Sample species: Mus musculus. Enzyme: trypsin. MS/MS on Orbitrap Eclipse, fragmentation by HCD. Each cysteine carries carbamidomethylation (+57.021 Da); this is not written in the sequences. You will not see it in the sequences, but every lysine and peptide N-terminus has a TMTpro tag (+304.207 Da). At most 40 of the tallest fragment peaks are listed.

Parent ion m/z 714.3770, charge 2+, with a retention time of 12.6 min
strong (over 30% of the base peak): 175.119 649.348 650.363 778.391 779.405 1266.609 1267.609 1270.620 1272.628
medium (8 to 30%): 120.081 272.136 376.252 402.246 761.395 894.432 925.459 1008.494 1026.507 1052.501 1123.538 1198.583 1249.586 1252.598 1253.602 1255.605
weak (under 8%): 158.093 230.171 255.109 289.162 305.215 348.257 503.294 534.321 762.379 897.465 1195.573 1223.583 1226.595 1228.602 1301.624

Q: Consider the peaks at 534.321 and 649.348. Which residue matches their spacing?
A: A difference of 115.027 is observed; it matches aspartate (D), residue mass 115.027.

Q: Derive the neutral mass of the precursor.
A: First m/z − 1.00728, then × 2: 1426.739 Da.

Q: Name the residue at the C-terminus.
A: R, that is, arginine.

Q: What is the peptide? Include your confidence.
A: AGTDEFTLNR
Match probability: 0.99

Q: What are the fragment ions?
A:
175.119,y1
289.162,y2
402.246,y3
503.294,y4
650.363,y5
779.405,y6
894.432,y7
1052.501,y9
376.252,b1
534.321,b3
649.348,b4
778.391,b5
925.459,b6
1026.507,b7
158.093,y1-17
272.136,y2-17
761.395,y6-18
762.379,y6-17
1008.494,b7-18
348.257,a1
897.465,a6
120.081,Imm-F
305.215,tag ion